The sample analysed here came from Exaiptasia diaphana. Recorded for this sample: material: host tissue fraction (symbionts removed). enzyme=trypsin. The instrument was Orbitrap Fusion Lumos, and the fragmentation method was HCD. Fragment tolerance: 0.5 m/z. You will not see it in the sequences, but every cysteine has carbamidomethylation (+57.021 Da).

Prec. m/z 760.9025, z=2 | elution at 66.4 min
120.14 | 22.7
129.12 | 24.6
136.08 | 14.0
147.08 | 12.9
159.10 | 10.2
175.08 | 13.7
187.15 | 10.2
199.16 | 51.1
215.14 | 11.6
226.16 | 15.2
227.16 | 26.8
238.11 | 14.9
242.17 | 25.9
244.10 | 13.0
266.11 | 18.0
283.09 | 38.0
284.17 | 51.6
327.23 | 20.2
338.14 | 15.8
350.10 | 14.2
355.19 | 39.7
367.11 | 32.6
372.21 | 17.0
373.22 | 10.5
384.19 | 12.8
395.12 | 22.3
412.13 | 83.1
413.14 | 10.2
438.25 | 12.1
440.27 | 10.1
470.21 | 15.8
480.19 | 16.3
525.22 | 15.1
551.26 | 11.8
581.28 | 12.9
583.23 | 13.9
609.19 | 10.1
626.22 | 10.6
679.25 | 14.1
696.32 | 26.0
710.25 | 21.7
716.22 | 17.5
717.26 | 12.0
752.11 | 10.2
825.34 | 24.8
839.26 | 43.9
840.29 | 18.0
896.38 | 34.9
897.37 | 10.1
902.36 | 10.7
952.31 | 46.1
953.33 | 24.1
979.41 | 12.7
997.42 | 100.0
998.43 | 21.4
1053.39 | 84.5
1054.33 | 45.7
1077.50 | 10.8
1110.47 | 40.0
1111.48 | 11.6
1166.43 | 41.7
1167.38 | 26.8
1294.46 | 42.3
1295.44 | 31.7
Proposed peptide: LLGALTLEENEYR, 0.99
Molecular formula: C67H109N17O23 | Precursor error: +1.5 ppm | Intensity explained: 46% | Bonds covered: 10 of 12 | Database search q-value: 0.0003 | Measured neutral mass: 1519.790 Da | Order not fixed by the main ion series: N10-E11
Fragment assignments: immonium Y = 136.08, y_1 = 175.08, a_2 = 199.16, b_2 = 227.16, b_3-H2O = 266.11, b_3 = 284.17, a_4 = 327.23, y_2 = 338.14, b_4 = 355.19, a_5 = 440.27, b_6-H2O = 551.26, y_4 = 581.28, y_5 = 710.25, y_6 = 839.26, y_6 isotope = 840.29, y_7 = 952.31, y_7 isotope = 953.33, y_8 = 1053.39, y_8 isotope = 1054.33, y_9 = 1166.43, y_9 isotope = 1167.38, y_11 = 1294.46, y_11 isotope = 1295.44